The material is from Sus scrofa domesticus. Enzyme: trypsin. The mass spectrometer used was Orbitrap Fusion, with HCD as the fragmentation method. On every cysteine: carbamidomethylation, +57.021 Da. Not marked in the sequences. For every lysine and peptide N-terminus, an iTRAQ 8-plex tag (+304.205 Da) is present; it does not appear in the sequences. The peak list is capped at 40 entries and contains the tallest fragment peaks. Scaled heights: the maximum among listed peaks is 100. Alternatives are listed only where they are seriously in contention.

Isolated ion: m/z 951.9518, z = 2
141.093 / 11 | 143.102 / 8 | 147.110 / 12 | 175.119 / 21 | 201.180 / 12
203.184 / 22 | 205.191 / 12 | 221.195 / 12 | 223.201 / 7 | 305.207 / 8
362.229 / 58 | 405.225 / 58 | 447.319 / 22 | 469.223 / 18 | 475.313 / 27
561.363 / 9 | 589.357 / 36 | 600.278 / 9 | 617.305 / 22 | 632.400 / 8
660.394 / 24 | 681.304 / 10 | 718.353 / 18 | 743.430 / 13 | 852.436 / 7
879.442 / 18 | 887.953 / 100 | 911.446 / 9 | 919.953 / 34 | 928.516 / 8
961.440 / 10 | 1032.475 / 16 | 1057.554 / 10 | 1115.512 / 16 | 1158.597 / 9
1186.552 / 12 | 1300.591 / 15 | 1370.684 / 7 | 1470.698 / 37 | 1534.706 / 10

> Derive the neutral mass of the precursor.
By the relation M = (m/z − 1.00728) × 2, M is 1901.889 Da.

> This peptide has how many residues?
Number of residues: 14.

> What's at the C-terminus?
It is arginine (R).

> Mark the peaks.
175.119 y_1, 469.223 y_3, 681.304 y_5, 362.229 b_1, 475.313 b_2, 589.357 b_3, 660.394 b_4, 405.225 y_3-CH4SO, 1032.475 y_9-CH4SO, 743.430 b_5-CH4SO, 928.516 b_7-CH4SO, 1057.554 b_8-CH4SO, 1158.597 b_9-CH4SO, 1370.684 b_11-CH4SO, 447.319 a_2, 561.363 a_3, 632.400 a_4, 919.953 precursor-CH4SO^2

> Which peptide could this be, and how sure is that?
GLNAM(+15.99)ANETPDFM(+15.99)R, probability 0.99

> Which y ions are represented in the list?
y1, y3 and y5.

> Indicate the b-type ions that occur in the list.
b1, b2, b3 and b4.

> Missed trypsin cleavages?
Zero.

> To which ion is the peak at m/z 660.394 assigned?
The signal at m/z 660.394 corresponds to b_4, namely the first 4 residues (GLNA), charge 1+.